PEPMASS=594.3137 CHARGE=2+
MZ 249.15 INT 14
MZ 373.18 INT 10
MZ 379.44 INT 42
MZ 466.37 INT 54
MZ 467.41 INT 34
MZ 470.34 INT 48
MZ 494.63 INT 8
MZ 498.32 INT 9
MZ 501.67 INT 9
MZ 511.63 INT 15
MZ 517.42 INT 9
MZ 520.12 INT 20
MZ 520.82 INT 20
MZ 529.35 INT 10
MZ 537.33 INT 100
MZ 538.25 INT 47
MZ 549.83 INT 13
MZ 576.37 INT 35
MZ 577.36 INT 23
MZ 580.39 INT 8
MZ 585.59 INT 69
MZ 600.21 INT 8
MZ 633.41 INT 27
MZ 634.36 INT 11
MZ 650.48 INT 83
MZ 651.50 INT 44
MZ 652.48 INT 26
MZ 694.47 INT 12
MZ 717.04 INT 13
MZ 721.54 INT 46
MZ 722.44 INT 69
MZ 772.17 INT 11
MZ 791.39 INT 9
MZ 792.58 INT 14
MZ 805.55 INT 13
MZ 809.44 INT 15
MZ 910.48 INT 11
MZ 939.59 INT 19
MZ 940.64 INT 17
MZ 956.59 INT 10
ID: FTFAALASFGR (0.99)
Modifications: none
Chemical formula: C57H82N14O14
Bonds covered: 9 of 10
Neutral mass: 1186.613 Da
Labelled peaks:
ion	m/z
y5+	537.33
y6+	650.48
prec-H2O++	585.59
b7+	722.44
y4+	466.37
y9++	470.34
y5+ iso1	538.25
y7+	721.54
y3+	379.44
b6-H2O+ or y6-NH3+	633.41
y10++	520.82
y9+	939.59
b8+	809.44
b2+	249.15
y8+	792.58
b9+	956.59
b8-H2O+	791.39

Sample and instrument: The study covers Bathymodiolus thermophilus and Bathymodiolus azoricus. Sample conditions: material: gill tissue. The protease here was trypsin. Fragments were measured at unit resolution, so match them within 0.5 m/z.